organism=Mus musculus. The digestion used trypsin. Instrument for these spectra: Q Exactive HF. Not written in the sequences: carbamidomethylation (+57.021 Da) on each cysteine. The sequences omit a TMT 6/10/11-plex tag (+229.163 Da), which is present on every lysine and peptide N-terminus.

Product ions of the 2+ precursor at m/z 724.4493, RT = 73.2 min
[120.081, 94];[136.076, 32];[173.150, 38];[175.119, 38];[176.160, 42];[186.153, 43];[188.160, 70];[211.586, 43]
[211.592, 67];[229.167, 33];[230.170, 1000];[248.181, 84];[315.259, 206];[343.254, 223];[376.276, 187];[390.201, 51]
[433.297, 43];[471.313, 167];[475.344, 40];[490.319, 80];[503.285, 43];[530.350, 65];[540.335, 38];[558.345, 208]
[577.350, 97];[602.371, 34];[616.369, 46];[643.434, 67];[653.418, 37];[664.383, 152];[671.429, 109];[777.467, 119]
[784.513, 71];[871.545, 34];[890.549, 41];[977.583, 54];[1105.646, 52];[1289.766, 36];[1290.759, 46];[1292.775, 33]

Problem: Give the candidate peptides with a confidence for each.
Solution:
#1 IQSILSSGGK	high

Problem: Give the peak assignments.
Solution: 230.170 is whole tag; 315.259 is a1; 343.254 is b1; 376.276 is y1; 433.297 is y2; 471.313 is b2; 490.319 is y3; 530.350 is a3; 540.335 is b3-H2O; 558.345 is b3; 577.350 is y4; 643.434 is a4; 653.418 is b4-H2O; 664.383 is y5; 671.429 is b4; 777.467 is y6; 784.513 is b5; 871.545 is b6; 890.549 is y7; 977.583 is y8; 1105.646 is y9

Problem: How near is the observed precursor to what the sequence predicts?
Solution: The deviation from the calculated m/z of 724.4479 is +2.0 ppm.

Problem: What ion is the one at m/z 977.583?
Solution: m/z 977.583 is assigned as y8, that is, the last 8 residues (SILSSGGK), charge 1+.

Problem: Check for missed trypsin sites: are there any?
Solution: None were missed.

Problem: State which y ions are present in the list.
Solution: y1, y2, y3, y4, y5, y6, y7, y8 and y9.